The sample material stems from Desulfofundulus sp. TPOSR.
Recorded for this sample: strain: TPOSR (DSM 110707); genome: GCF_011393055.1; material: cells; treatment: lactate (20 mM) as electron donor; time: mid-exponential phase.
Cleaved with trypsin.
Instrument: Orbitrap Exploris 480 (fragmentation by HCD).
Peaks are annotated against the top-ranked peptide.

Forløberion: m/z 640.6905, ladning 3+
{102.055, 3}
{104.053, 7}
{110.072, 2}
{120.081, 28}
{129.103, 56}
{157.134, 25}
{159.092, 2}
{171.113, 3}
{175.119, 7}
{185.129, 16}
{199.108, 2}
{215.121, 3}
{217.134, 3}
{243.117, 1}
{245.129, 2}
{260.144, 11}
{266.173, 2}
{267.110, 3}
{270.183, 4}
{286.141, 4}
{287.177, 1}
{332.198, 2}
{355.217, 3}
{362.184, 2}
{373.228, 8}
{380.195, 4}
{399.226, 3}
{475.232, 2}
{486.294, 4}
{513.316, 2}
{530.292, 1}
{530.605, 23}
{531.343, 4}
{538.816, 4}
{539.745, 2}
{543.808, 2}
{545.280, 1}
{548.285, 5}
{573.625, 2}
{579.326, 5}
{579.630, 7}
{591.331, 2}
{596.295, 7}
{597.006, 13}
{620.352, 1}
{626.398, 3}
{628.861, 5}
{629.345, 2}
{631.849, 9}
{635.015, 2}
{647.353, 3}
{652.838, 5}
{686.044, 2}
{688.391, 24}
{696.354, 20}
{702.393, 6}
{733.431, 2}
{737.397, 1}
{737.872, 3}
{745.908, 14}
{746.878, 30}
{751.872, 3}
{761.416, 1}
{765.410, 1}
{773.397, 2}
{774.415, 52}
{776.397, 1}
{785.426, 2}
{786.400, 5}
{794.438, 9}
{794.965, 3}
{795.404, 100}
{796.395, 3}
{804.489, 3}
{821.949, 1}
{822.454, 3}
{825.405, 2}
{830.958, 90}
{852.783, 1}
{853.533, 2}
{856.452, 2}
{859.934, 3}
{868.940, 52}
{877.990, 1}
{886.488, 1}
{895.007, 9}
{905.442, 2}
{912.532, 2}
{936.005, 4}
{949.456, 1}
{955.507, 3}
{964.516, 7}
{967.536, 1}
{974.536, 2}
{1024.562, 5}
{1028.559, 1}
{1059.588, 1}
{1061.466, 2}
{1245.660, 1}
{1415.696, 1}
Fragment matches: 175.119 is y1 +R, 531.343 is y4 +RLS, 266.173 is y4^2, 538.816 is y9^2, 631.849 is y11^2 +GE, 688.391 is y12^2 +L, 745.908 is y13^2 +D, 774.415 is y14^2 +G, 830.958 is y15^2 +L, 895.007 is y16^2 +K, 597.006 is y16^3, 260.144 is b2 +MK, 373.228 is b3 +L, 545.280 is b5 +GD, 629.345 is y5-NH3, 912.532 is y8-NH3, 1245.660 is y11-NH3, 737.397 is y13-NH3^2, 765.410 is y14-H2O^2, 821.949 is y15-H2O^2, 886.488 is y16-NH3^2, 243.117 is b2-NH3, 355.217 is b3-H2O, 635.015 is precursor-NH3^3, 286.141 is int LGD, 399.226 is int LGDL, 102.055 is imm(E), 104.053 is imm(M), 120.081 is imm(F)
Peptide call: MKLGDLGEFGIIDRLSR, probability 0.90
PTMs: none
Chemical formula: C84H142N24O25S
Theoretical neutral mass: 1919.0299 Da
Error: +10.3 ppm
Matched intensity: 38%
Cleavages seen: 9 of 16
Protein match: Thiamine-monophosphate kinase (thiL, A0A1M6JM03)
Protein positions: 1-17
Neutral mass: 1919.050 Da
Residues whose order the peaks leave open: G7-E8, F9-D13, R14-S16
Likely co-fragmented peptide: HEIPAVEELEKGPWPSFVADAKQEALRR (5+), giving 267.110 is b2, 380.195 is b3, 548.285 is b5, 647.353 is b6, 776.397 is b7, 905.442 is b8